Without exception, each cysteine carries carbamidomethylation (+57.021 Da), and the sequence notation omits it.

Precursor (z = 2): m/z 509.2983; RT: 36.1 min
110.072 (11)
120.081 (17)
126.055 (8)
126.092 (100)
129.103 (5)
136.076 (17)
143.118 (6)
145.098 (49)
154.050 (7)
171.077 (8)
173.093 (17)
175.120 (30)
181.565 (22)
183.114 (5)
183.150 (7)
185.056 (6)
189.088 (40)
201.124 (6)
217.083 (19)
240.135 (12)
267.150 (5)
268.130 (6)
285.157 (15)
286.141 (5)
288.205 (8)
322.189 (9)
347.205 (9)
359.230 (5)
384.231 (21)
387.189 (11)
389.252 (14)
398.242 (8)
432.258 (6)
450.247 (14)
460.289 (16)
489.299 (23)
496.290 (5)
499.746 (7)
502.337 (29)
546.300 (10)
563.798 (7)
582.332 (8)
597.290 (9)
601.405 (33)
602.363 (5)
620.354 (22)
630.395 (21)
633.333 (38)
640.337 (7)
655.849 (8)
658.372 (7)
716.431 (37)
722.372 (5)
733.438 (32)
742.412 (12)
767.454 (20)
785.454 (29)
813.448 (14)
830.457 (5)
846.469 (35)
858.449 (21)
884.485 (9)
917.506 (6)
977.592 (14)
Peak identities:
m/z 126.09: imm(K(ac)-NH3)
m/z 733.44: y5
m/z 175.12: y1
m/z 620.35: y4
m/z 120.08: imm(F)
m/z 285.16: b2
m/z 450.25: y3
m/z 322.19: y2
m/z 398.24: b3
m/z 143.12: a1
m/z 268.13: b2-NH3
m/z 830.46: y6-NH3
Best match: K(ac)NLK(ac)QFR
Match probability: 90%
Alternatives: -
Modifications: acetylation on K1 and acetylation on K4; Molecular formula: C46H76N14O12; Calculated mass: 1016.5767 Da; Precursor error: +5.2 ppm; Matched intensity: 26%; Backbone bonds with an ion: 5 of 6; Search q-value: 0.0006; From protein: WD repeat-containing protein YMR102C (YMR102C, Q03177); Position in protein: 140-146; Protein's organism: Saccharomyces cerevisiae; Neutral mass: 1016.582 Da; Residues the ladder does not order: K1-N2

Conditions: Source organism: Saccharomyces cerevisiae. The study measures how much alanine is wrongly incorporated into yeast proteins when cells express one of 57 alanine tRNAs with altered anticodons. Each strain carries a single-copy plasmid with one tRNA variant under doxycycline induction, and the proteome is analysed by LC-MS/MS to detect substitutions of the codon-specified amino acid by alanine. The sample: material: cells; medium: medium lacking leucine and uracil. The peptides come from proteins digested with trypsin. The mass spectrometer used was Orbitrap Eclipse, with HCD as the fragmentation method.